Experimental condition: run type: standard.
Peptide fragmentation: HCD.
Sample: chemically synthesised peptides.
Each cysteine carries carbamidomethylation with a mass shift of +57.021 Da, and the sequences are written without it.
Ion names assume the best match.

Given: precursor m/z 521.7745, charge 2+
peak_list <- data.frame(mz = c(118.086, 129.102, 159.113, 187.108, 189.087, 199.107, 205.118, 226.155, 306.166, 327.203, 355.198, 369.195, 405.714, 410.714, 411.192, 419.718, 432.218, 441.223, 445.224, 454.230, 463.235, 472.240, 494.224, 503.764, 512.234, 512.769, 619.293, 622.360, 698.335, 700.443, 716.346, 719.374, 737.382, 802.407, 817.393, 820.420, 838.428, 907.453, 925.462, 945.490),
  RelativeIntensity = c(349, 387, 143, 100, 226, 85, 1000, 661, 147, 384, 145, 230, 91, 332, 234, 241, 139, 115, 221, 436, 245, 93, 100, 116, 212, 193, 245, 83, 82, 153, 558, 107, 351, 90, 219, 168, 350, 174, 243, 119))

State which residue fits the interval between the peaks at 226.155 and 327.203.
Delta = 101.048; match: threonine (T) (residue mass 101.048).

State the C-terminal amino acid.
Valine [V].

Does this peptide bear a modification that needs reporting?
The answer is no.

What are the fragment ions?
| m/z | ion |
|---|---|
| 118.086 | y1 |
| 205.118 | y2 |
| 306.166 | y3 |
| 619.293 | y6 |
| 716.346 | y7 |
| 817.393 | y8 |
| 945.490 | y9 |
| 226.155 | b2 |
| 327.203 | b3 |
| 622.360 | b6 |
| 737.382 | b7 |
| 369.195 | b7(2+) |
| 838.428 | b8 |
| 419.718 | b8(2+) |
| 925.462 | b9 |
| 463.235 | b9(2+) |
| 187.108 | y2-H2O |
| 698.335 | y7-H2O |
| 719.374 | b7-H2O |
| 820.420 | b8-H2O |
| 410.714 | b8-H2O(2+) |
| 907.453 | b9-H2O |
| 454.230 | b9-H2O(2+) |
| 512.769 | p-H2O(2+) |
| 189.087 | internal-TS |
| 199.107 | internal-TP |
| 512.234 | internal-PPTDT |

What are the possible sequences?
PKTPPTDTSV (confidence 99%)